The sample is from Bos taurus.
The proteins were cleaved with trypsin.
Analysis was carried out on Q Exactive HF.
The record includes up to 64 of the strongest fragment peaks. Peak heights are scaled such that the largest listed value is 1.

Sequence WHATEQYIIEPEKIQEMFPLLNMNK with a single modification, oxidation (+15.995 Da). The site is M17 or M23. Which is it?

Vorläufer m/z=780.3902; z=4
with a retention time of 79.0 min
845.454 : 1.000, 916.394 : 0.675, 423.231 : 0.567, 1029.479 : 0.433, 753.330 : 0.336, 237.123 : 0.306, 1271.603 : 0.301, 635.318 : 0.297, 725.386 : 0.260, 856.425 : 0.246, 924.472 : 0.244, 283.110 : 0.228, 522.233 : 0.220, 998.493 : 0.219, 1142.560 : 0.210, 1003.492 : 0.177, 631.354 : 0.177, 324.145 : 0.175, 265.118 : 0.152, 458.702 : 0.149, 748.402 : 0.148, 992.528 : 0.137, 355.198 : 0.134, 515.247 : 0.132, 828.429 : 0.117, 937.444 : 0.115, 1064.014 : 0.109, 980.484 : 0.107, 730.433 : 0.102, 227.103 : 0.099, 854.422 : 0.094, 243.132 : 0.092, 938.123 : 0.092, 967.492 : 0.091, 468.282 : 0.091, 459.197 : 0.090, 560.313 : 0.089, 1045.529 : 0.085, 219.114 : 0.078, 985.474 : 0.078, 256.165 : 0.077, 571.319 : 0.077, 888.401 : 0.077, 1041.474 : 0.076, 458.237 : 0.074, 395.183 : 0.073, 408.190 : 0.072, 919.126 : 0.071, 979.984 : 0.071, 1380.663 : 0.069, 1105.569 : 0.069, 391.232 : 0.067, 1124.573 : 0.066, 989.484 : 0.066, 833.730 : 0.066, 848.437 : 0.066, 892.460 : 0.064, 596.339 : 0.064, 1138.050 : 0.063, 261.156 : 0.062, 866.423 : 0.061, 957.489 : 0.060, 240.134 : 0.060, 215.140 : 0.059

The answer is M23, corresponding to WHATEQYIIEPEKIQEMFPLLNM(ox)NK. The site that agrees with y7++ at 423.231, y5+ at 635.318 and y7+ at 845.454 is M23 and not M17.

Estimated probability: 99%
Peak identities: 261.16 -> y2+ +NK, 408.19 -> y3+ +M(ox), 522.23 -> y4+ +N, 635.32 -> y5+ +L, 748.40 -> y6+ +L, 845.45 -> y7+ +P, 423.23 -> y7++, 992.53 -> y8+ +F, 1380.66 -> y11+ +QEM, 924.47 -> y15++, 1045.53 -> y17++ +IE, 324.15 -> b2+ +WH, 395.18 -> b3+ +A, 753.33 -> b6+ +TEQ, 916.39 -> b7+ +Y, 458.70 -> b7++, 1029.48 -> b8+ +I, 515.25 -> b8++, 1142.56 -> b9+ +I, 1271.60 -> b10+ +E, 998.49 -> b16++, 1064.01 -> b17++ +M, 458.24 -> y4-CH4SO+, 571.32 -> y5-CH4SO+, 828.43 -> y7-NH3+, 391.23 -> y7-CH4SO++, 979.98 -> y16-H2O++, 980.48 -> y16-NH3++, 989.48 -> b16-H2O++, 888.40 -> a7+, 215.14 -> internal IE-CO, 227.10 -> internal EP, 243.13 -> internal IE, 355.20 -> internal PEK, 468.28 -> internal PEKI, 596.34 -> internal PEKIQ, 725.39 -> internal PEKIQE